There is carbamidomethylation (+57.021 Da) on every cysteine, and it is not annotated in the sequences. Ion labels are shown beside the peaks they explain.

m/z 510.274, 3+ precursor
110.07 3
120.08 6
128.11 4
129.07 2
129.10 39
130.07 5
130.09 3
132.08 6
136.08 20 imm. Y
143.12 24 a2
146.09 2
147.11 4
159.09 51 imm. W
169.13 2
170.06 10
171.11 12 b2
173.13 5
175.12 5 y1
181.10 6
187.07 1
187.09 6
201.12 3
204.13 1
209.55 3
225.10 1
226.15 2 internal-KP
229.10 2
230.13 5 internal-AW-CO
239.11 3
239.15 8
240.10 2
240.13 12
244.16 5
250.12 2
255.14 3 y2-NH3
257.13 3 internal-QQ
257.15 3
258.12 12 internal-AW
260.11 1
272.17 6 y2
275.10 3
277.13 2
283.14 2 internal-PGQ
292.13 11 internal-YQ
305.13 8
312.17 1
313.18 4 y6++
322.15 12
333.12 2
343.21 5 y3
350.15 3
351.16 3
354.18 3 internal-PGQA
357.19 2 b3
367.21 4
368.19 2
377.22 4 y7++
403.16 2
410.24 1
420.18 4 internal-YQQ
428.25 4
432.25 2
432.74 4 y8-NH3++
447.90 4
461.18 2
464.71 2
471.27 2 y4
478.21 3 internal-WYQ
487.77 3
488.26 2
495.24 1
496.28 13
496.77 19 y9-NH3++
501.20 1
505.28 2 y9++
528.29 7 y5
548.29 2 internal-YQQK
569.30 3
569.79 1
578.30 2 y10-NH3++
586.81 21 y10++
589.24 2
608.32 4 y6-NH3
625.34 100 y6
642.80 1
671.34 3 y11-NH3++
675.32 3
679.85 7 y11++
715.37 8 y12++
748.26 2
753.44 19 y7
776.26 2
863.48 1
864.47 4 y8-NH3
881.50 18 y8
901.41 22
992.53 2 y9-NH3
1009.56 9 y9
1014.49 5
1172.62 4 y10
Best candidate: VAWYQQKPGQAPR, probability 99%
Modifications: none
Elemental formula: C70H105N21O18
Monoisotopic mass: 1527.7946 Da
Share of listed intensity explained: 61%
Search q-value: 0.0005
Protein: Ig-like domain-containing protein (A0A452TS96)
Position in protein: 33-45
Measured neutral mass: 1527.800 Da
Order taken from the database: none

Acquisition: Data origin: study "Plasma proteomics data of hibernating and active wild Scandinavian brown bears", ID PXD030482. The biological material was derived from Ursus arctos arctos. Recorded for this sample: material: blood plasma (EDTA); extract: 50K MWCO filter permeate. Digestion protease: trypsin. Data were collected with HCD fragmentation on Q Exactive HF.